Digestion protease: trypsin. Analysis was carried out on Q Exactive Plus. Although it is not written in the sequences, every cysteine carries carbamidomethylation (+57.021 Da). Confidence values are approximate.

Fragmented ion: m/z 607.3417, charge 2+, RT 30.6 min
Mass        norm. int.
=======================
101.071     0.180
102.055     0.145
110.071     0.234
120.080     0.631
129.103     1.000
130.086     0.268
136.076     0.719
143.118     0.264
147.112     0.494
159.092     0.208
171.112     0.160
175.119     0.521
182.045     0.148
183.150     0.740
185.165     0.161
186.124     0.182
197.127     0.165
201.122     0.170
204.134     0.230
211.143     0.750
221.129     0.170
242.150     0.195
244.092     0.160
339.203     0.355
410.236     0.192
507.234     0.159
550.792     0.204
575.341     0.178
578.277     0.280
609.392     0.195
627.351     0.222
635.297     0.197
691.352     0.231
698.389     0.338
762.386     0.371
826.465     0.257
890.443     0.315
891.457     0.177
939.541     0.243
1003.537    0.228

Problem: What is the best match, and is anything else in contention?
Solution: IPLQALANAM(ox)R (high)

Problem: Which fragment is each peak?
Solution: imm(Q) at 101.07, y1 at 175.12, a2 at 183.15, b2 at 211.14, int PLQ at 339.20, int PLQA at 410.24, y4 at 507.23, y10 2+ at 550.79, prec-CH4SO 2+ at 575.34, y5 at 578.28, y6-CH4SO at 627.35, y6 at 691.35, y7-CH4SO at 698.39, y7 at 762.39, y8 at 890.44, y9 at 1003.54

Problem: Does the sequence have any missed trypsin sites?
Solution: No.

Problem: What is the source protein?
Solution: Protein argonaute 4 (AGO4, Q9ZVD5), residues 200 to 210; the same sequence is also encoded elsewhere (other genes: 4).

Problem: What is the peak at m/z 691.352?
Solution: You are looking at y6 at m/z 691.352, which corresponds to the last 6 residues (LANAMR), charge 1+.